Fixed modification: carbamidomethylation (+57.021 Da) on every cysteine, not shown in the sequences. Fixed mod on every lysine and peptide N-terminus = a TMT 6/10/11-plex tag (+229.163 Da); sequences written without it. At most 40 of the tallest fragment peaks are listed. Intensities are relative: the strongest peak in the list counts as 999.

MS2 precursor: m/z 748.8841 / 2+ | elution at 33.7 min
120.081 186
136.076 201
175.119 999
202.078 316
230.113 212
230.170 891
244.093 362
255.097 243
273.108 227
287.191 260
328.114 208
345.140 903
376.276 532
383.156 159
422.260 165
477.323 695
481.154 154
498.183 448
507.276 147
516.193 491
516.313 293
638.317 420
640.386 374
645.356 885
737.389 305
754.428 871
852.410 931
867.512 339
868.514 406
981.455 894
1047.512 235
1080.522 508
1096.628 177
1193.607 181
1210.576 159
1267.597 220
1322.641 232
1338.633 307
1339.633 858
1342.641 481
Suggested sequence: GYGMVDEVLQ(+0.98)R
Chance of being right: 0.99
Modified residues: deamidation on Q10; Molecular formula: C62[13C]4H106N15[15N]O21S; Error: -0.5 ppm; Share of listed intensity explained: 46%; Backbone bonds with an ion: 10 of 10; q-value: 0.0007; Residues whose order the peaks leave open: none
Assignments:
120.081 186 unassigned
136.076 201 immonium Y
175.119 999 y1
202.078 316 unassigned
230.113 212 unassigned
230.170 891 tag ion
244.093 362 unassigned
255.097 243 unassigned
273.108 227 unassigned
287.191 260 b1
328.114 208 unassigned
345.140 903 unassigned
376.276 532 unassigned
383.156 159 unassigned
422.260 165 a2
477.323 695 unassigned
481.154 154 unassigned
498.183 448 unassigned
507.276 147 b3
516.193 491 unassigned
516.313 293 y4
638.317 420 b4
640.386 374 unassigned
645.356 885 y5
737.389 305 b5
754.428 871 unassigned
852.410 931 b6
867.512 339 unassigned
868.514 406 unassigned
981.455 894 b7
1047.512 235 y9
1080.522 508 b8
1096.628 177 unassigned
1193.607 181 b9
1210.576 159 y10
1267.597 220 unassigned
1322.641 232 b10
1338.633 307 unassigned
1339.633 858 unassigned
1342.641 481 unassigned

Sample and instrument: Sample source (organism): Chryseobacterium sp. P567. Recorded for this sample: strain: WX1; material: cells; time: 24 h; medium: doxycycline degradation medium. Enzyme: trypsin. The mass spectrometer used was Orbitrap Exploris 480, with HCD as the fragmentation method.